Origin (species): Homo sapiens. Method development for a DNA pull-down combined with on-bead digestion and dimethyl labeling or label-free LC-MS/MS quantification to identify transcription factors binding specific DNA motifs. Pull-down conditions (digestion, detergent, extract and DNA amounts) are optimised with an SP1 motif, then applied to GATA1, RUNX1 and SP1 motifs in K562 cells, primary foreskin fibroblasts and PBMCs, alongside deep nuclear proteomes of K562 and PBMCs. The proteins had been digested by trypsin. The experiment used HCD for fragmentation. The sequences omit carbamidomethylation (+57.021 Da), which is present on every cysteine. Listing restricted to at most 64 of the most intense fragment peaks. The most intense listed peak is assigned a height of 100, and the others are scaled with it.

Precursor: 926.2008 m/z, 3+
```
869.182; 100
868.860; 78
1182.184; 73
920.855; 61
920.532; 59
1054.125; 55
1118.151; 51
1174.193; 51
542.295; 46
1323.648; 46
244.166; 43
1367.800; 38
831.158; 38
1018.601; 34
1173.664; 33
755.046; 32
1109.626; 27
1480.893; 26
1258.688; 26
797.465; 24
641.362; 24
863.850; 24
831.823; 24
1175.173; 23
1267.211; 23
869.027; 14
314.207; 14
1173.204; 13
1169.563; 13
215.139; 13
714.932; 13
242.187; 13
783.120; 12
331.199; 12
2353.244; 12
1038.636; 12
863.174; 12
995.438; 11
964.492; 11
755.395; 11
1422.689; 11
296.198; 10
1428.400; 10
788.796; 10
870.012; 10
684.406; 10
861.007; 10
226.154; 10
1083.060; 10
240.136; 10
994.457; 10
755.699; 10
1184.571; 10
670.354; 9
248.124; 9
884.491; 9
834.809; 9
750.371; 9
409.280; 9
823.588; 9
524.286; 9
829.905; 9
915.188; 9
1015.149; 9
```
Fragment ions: y_2 +PK at 244.166, y_3 +S at 331.199, y_6 +PNV at 641.362, y_7 +R at 797.465, y_9 +IK at 1038.636, y_12 +SEL at 1367.800, y_12++ at 684.406, y_13 +I at 1480.893, y_15++ +QK at 869.027, y_17++ +WI at 1018.601, y_18++ +A at 1054.125, y_19++ +Q at 1118.151, y_20++ +Q at 1182.184, y_21+++ +K at 831.158, b_5 at 542.295, b_6 +Q at 670.354, b_22++ at 1267.211, y_2-H2O at 226.154, y_19-NH3++ at 1109.626, y_20-NH3++ at 1173.664, b_5-H2O at 524.286, b_22-NH3++ at 1258.688, p-NH3+++ at 920.532, internal IK at 242.187
Best candidate: GDIKQQAWIQKISELIKRPNVSPK
Confidence: 0.99
Explained intensity: 48% | Backbone bonds with an ion: 13 of 23 | Source protein: Cell growth-regulating nucleolar protein (LYAR, Q9NX58) | Location: 70-93 | Observed mass: 2775.581 Da